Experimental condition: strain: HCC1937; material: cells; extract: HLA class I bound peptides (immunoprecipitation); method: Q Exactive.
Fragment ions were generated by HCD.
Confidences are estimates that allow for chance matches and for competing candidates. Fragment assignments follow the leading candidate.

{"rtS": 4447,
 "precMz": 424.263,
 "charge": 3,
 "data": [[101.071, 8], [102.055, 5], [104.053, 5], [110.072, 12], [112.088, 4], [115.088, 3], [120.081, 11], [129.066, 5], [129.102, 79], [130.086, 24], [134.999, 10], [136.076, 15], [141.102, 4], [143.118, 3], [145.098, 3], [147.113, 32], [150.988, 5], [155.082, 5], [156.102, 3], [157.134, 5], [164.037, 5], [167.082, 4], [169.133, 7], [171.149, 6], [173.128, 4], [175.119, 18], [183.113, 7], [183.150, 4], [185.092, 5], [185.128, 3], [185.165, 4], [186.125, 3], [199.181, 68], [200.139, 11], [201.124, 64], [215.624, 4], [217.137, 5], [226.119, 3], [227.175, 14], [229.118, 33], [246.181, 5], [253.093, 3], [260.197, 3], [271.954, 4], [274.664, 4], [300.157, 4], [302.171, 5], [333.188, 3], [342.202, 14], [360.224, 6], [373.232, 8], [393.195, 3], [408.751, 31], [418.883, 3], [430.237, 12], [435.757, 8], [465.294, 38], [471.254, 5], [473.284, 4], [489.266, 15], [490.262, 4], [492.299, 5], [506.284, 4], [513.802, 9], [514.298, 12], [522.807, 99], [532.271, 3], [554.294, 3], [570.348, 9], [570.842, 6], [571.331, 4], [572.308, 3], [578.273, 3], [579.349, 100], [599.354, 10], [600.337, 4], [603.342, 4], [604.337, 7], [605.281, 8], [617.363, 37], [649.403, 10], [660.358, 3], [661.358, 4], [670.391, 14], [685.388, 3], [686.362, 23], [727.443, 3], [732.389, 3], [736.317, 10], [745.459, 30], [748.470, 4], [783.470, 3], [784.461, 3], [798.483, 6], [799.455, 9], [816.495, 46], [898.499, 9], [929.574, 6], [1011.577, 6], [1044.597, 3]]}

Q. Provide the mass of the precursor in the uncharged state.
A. The neutral mass is 1269.767 Da, from (m/z − 1.00728) × 3.

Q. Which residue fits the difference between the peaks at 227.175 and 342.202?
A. Spacing 115.027 -> aspartate (D), residue mass 115.027.

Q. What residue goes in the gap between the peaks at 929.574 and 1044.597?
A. A residue mass of 115.027, that of aspartate (D), matches the observed gap of 115.023.

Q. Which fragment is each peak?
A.
  147.113 y1
  246.181 y2
  360.224 y3
  489.266 y4
  617.363 y5
  745.459 y6
  373.232 y6^2+
  816.495 y7
  408.751 y7^2+
  929.574 y8
  465.294 y8^2+
  1044.597 y9
  522.807 y9^2+
  579.349 y10^2+
  227.175 b2
  342.202 b3
  129.102 y1-18
  130.086 y1-17
  471.254 y4-18
  599.354 y5-18
  600.337 y5-17
  727.443 y6-18
  798.483 y7-18
  513.802 y9-18^2+
  514.298 y9-17^2+
  570.348 y10-18^2+
  199.181 a2
  157.134 IA-28 internal
  185.128 IA internal
  200.139 AK internal
  201.124 LD-28 internal
  229.118 LD internal
  300.157 DIA internal
  102.055 immonium E

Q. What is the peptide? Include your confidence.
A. LLDIAKKENVK, 0.99

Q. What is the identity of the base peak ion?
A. Ion: y10^2+. m/z: 579.349. Corresponds to the last 10 residues (LDIAKKENVK), charge 2+.

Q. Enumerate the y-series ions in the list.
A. y1, y2, y3, y4, y5, y6, y7, y8, y9 and y10.

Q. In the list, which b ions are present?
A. b2 and b3.